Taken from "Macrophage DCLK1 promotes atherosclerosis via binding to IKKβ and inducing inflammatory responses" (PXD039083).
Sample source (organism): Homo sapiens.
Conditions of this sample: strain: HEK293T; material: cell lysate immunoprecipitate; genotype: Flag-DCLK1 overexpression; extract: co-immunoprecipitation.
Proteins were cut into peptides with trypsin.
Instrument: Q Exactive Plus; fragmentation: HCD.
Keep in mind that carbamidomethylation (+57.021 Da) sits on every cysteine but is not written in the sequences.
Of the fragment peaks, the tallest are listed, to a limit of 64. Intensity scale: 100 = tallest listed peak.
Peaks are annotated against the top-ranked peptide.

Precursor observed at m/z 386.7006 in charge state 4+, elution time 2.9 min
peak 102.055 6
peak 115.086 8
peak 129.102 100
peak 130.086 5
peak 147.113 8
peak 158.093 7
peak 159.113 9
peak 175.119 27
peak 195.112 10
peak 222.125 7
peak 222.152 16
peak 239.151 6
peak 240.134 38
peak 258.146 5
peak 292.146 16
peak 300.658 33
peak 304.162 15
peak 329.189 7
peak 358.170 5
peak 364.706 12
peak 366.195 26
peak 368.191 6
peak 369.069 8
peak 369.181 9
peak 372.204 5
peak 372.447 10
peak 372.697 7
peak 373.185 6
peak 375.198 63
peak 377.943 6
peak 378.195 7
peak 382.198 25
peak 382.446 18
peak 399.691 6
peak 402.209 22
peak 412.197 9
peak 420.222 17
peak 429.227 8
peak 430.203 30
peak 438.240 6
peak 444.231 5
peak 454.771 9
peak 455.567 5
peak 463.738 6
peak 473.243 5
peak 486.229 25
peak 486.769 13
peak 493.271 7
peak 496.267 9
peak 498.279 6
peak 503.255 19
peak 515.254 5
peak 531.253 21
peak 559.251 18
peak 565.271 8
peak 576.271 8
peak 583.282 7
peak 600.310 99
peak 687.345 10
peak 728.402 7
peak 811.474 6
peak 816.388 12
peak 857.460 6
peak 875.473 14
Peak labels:
175.119 y1
304.162 y2
375.198 y3
503.255 y4
600.310 y5
300.658 y5++
728.402 y6
364.706 y6++
857.460 y7
429.227 y7++
493.271 y8++
329.189 y8+++
372.204 y9+++
496.267 y12+++
372.447 y12++++
430.203 b4
559.251 b5
687.345 b6
816.388 b7
158.093 y1-NH3
358.170 y3-NH3
486.229 y4-NH3
583.282 y5-NH3
292.146 y5-NH3++
420.222 y7-H2O++
412.197 b4-H2O
399.691 b7-H2O++
463.738 b8-H2O++
402.209 a4
531.253 a5
382.198 prec-H2O++++
382.446 prec-NH3++++
240.134 internal-EK-H2O
258.146 internal-EK
373.185 internal-SRE
102.055 imm(E)
372.697 y12++++ isotope
Candidates, best first:
#1 GSREEKQ[Deamidated]KPQAER: 0.99
Elemental formula: C62H106N22O24 | Calculated monoisotopic mass: 1542.7750 Da | Mass error: -1.1 ppm | Organism: Homo sapiens